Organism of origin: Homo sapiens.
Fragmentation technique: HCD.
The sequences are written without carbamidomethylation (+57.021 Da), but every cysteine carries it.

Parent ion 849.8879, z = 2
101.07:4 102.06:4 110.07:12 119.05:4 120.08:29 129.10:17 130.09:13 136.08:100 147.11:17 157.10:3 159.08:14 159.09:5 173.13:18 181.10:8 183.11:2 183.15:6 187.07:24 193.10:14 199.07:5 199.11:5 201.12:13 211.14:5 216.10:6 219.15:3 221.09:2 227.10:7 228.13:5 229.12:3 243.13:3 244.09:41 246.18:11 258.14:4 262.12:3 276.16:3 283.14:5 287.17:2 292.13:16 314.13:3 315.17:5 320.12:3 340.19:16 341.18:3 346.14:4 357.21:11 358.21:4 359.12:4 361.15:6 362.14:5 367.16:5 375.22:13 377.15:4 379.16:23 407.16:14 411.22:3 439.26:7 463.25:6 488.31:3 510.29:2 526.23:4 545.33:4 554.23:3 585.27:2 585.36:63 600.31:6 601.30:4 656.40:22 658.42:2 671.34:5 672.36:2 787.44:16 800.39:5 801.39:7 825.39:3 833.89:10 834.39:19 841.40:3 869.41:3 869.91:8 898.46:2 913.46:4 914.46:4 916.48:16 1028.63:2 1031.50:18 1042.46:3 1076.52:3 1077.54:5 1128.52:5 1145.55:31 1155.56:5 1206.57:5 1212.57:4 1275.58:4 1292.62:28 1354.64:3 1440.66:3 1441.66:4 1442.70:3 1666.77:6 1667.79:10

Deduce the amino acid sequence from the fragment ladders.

The precursor, m/z 849.8879 with charge state 2+, has neutral mass 1697.761 Da.

y ions read from the C-terminal end; the starting point is water plus a proton (19.018):
y1 147.11: +128.09 = K
y2 246.18: +99.07 = V
y3 375.22: +129.04 = E
y4 488.31: +113.09 = L/I
y5 585.36: +97.05 = P
y6 656.40: +71.04 = A
y7 787.44: +131.04 = M
y8 916.48: +129.04 = E
y9 1031.50: +115.02 = D
y10 1145.55: +114.05 = N
y11 1292.62: +147.07 = F
From the last y ion to the intact peptide (MH+): 406.15 = residues not identified by this step

b ions, from the N-terminus, starting at a proton (1.007):
b 187.07: +186.06 = tentatively W, or A + D, or E + G, order unknown
b 244.09: +57.02 = G
b 407.16: +163.07 = Y
b 554.23: +147.07 = F

Result: <186.06>GYFNDEMAPLEVK, incomplete where a mass is shown. Leu and Ile weigh the same, so both are written L.

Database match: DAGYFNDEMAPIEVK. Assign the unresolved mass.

186.06 Da is DA, whose residues add up to 186.064.
Peptide mass: 1697.761 Da (calculated).

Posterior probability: 99%
Peak identities:
147.11,y1 +K
246.18,y2 +V
375.22,y3 +E
488.31,y4 +I
585.36,y5 +P
656.40,y6 +A
787.44,y7 +M
916.48,y8 +E
1031.50,y9 +D
1145.55,y10 +N
1292.62,y11 +F
187.07,b2 +DA
244.09,b3 +G
407.16,b4 +Y
554.23,b5 +F
129.10,y1-18
130.09,y1-17
357.21,y3-18
1128.52,y10-17
1275.58,y11-17
159.08,a2
216.10,a3
379.16,a4
526.23,a5
183.15,internal-PI-28
193.10,internal-GY-28
201.12,internal-EV-28
211.14,internal-PI
221.09,internal-GY
229.12,internal-EV
243.13,internal-IE
262.12,internal-FN
292.13,internal-AGY
340.19,internal-PIE
359.12,internal-NDE
377.15,internal-FND
439.26,internal-PIEV
102.06,imm(E)
120.08,imm(F)
136.08,imm(Y)